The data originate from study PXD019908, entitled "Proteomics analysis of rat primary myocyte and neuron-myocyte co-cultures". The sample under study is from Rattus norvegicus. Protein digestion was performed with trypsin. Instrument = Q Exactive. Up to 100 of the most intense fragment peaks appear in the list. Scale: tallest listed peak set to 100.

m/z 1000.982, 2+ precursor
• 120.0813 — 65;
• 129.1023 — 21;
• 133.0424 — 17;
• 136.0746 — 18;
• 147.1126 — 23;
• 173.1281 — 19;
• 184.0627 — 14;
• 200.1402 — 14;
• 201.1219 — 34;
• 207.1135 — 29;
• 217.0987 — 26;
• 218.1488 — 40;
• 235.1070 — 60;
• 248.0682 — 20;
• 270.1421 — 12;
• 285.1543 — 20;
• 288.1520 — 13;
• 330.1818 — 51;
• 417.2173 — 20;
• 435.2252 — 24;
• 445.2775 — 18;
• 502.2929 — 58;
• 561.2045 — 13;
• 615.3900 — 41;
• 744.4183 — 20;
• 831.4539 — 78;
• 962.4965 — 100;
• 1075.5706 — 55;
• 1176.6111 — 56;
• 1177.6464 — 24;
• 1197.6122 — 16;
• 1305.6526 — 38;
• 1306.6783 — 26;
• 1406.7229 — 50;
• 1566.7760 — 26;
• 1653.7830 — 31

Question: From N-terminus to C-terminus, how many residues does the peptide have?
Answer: 18 amino acid residues.

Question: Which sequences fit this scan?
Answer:
1. FSLSC(+57.02)TETLMSELGNIAK, probability 0.99

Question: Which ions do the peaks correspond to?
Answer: imm F = 120.0813 | y1-H2O = 129.1023 | imm C(cam) = 133.0424 | y1 = 147.1126 | y2-H2O = 200.1402 | y2-NH3 = 201.1219 | a2 = 207.1135 | b2-H2O = 217.0987 | y2 = 218.1488 | b2 = 235.1070 | SC(+57.02) internal = 248.0682 | LGN internal = 285.1543 | b3-H2O = 330.1818 | b4-H2O = 417.2173 | b4 = 435.2252 | y4 = 445.2775 | y5 = 502.2929 | y6 = 615.3900 | y7 = 744.4183 | y8 = 831.4539 | y9 = 962.4965 | y10 = 1075.5706 | y11 = 1176.6111 | y12 = 1305.6526 | y13 = 1406.7229 | y14 = 1566.7760 | y15 = 1653.7830

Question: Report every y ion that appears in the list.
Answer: y1, y2, y4, y5, y6, y7, y8, y9, y10, y11, y12, y13, y14 and y15.

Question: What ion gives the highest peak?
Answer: Assignment for m/z 962.4965: y9, i.e. the last 9 residues (MSELGNIAK), charge 1+.

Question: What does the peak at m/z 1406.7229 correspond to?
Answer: Peak m/z 1406.7229 -> y13: the last 13 residues (TETLMSELGNIAK), charge 1+.